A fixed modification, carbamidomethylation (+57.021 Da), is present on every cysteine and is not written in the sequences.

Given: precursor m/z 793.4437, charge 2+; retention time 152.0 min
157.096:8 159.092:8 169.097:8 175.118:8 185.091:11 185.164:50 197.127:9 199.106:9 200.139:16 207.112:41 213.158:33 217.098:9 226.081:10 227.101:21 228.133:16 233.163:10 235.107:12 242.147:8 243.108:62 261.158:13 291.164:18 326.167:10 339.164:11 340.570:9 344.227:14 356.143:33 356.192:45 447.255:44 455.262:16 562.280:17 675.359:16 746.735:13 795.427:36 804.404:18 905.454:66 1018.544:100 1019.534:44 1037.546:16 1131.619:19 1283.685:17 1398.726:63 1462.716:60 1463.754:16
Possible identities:
1. IVNQILTEIDGVGSK, probability 99%
PTMs: none
Formula: C69H120N18O24
Calculated monoisotopic mass: 1584.8723 Da
Precursor mass error: +0.4 ppm
Explained intensity: 42%
Bonds covered: 9 of 14
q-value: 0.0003
Precursor neutral mass: 1584.873 Da
Order taken from the database: I1-V2, N3-Q4, G11-V12, G13-K15
Identified fragments:
  291.16 y3
  447.26 y5
  562.28 y6
  675.36 y7
  804.40 y8
  905.45 y9
  1018.54 y10
  1131.62 y11
  213.16 b2
  455.26 b4
  185.16 a2
  356.19 int NQI

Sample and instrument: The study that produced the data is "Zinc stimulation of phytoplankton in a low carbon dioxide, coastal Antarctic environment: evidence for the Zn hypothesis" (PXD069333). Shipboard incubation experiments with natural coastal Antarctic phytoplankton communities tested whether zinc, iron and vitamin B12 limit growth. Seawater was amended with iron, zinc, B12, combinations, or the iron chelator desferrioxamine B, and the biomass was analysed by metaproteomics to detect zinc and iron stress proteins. Peptides were produced with trypsin as the protease. Instrument used: Orbitrap Fusion.